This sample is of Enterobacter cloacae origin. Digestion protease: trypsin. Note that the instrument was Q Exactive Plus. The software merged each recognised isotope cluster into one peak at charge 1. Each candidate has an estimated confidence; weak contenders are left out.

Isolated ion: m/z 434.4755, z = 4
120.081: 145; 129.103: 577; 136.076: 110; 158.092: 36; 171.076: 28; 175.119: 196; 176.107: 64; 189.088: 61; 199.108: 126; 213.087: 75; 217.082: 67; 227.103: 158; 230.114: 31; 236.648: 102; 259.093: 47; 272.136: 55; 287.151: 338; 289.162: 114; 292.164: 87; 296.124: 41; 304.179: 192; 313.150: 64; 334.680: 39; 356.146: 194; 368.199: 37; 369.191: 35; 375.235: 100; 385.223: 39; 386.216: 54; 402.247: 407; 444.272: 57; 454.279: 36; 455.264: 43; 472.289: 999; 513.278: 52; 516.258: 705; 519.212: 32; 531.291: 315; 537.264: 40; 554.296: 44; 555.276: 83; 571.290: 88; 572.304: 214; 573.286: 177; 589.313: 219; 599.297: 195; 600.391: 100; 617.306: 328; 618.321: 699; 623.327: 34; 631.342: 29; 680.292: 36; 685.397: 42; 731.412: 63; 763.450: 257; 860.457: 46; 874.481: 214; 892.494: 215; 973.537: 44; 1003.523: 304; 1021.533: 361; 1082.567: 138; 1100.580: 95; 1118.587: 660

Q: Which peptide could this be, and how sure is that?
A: FRPDTPEEYKPTVR (99%)

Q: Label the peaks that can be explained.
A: y(1) +R at 175.119, y(3) +TV at 375.235, y(4) +P at 472.289, y(4)^2+ at 236.648, y(6) +YK at 763.450, y(7) +E at 892.494, y(8) +E at 1021.533, y(9) +P at 1118.587, b(2) +FR at 304.179, b(4) +PD at 516.258, b(5) +T at 617.306, y(1)-NH3 at 158.092, y(4)-H2O at 454.279, y(4)-NH3 at 455.264, y(7)-H2O at 874.481, y(8)-H2O at 1003.523, y(9)-H2O at 1100.580, b(2)-NH3 at 287.151, b(5)-H2O at 599.297, a(5) at 589.313, int DT-CO at 189.088, int TP at 199.108, int PD at 213.087, int DT at 217.082, int PE at 227.103, int EE at 259.093, int YK at 292.164, int PEE at 356.146, int RPD at 369.191, int PEEY at 519.212, immonium F at 120.081, immonium Y at 136.076

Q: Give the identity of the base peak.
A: m/z 472.289 is labelled y(4), which refers to the last 4 residues (PTVR), charge 1+.

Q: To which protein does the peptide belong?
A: Glutathione S-transferase (TUM16652_02920, A0ABD0BNZ3), residues 113 to 126 (other genes whose proteins hold it: 1).

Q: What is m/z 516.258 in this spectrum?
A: Identity of m/z 516.258: b(4) - the first 4 residues (FRPD), charge 1+.